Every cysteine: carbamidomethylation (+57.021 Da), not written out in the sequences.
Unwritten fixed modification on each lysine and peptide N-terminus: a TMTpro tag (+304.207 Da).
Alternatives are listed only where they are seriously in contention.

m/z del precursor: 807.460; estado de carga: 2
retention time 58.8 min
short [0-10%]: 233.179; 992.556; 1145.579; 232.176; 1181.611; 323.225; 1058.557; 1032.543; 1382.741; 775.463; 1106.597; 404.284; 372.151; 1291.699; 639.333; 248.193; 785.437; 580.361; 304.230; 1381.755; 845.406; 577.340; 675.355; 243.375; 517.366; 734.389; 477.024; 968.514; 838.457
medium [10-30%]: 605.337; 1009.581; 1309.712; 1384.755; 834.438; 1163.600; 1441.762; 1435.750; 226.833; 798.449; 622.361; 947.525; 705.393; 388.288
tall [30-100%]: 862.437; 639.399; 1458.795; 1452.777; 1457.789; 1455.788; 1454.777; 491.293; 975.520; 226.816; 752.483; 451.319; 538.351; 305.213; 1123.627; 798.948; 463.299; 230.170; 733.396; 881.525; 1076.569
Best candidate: WNQEITSK [99%]
Theoretical neutral mass: 1612.9070 Da
Explained intensity: 57%
Backbone bonds with an ion: 7 of 7
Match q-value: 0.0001
Protein match: 6,7-dimethyl-8-ribityllumazine synthase (ribH, P61720)
Measured neutral mass: 1612.905 Da
Stretches of unproven order: none
Peak identities:
305.213  tag ion
372.151  int(NQE)
451.319  y1
463.299  a1
491.293  b1
538.351  y2
577.340  a2
605.337  b2
639.399  y3
705.393  a3
733.396  b3
752.483  y4
798.449  p-H2O++
798.948  p-NH3++
834.438  a4
845.406  b4-NH3
862.437  b4
881.525  y5
947.525  a5
975.520  b5
992.556  y6-NH3
1009.581  y6
1058.557  b6-H2O
1076.569  b6
1106.597  y7-NH3
1123.627  y7
1145.579  b7-H2O
1163.600  b7

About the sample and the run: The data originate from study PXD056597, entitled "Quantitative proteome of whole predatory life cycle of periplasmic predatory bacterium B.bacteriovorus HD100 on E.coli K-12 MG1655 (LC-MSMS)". The sample was sourced from Bdellovibrio bacteriovorus HD100. Conditions of this sample: strain: HD100 and K-12 MG1655; material: cell pellet; genotype: wild type; medium: Ca/HEPES buffer. Enzymatic digestion was performed using trypsin. Spectra were acquired on Orbitrap Fusion Lumos.